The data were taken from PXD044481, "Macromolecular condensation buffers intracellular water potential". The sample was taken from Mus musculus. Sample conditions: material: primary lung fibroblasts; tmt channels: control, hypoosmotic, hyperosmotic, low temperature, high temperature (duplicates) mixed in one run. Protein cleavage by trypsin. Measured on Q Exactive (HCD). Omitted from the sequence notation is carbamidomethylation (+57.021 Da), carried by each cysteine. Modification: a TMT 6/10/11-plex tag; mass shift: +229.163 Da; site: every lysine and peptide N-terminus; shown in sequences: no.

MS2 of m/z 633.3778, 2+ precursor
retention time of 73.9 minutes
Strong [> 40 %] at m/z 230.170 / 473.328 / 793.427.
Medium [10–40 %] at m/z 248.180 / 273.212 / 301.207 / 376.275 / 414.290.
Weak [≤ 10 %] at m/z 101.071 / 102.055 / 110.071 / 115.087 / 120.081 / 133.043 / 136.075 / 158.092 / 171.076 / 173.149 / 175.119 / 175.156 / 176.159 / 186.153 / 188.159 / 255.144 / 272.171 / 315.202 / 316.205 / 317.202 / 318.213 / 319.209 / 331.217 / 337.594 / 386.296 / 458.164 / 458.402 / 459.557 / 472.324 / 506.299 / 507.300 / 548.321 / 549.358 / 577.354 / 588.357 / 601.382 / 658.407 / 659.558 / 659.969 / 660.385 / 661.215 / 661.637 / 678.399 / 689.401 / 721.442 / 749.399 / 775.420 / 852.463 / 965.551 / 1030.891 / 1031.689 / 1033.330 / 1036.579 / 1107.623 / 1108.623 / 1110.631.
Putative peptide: ALYTDPK
Confidence in the match: 99%
Modified residues: only the fixed ones | Elemental formula: C53[13C]8H98N10[15N]2O16 | Theoretical neutral mass: 1264.7433 Da | Matched intensity: 72% | Bonds covered: 6 of 6 | Protein: Retinoid-inducible serine carboxypeptidase (Scpep1, Q920A5) | Residues: 401-407 | Observed mass: 1264.741 Da | Stretches of unproven order: none
Peaks accounted for: 136.075 is immonium Y; 230.170 is cleaved tag; 273.212 is a1; 301.207 is b1; 376.275 is y1; 386.296 is a2; 414.290 is b2; 473.328 is y2; 549.358 is a3; 577.354 is b3; 588.357 is y3; 660.385 is b4-H2O; 678.399 is b4; 689.401 is y4; 775.420 is b5-H2O; 793.427 is b5; 852.463 is y5; 965.551 is y6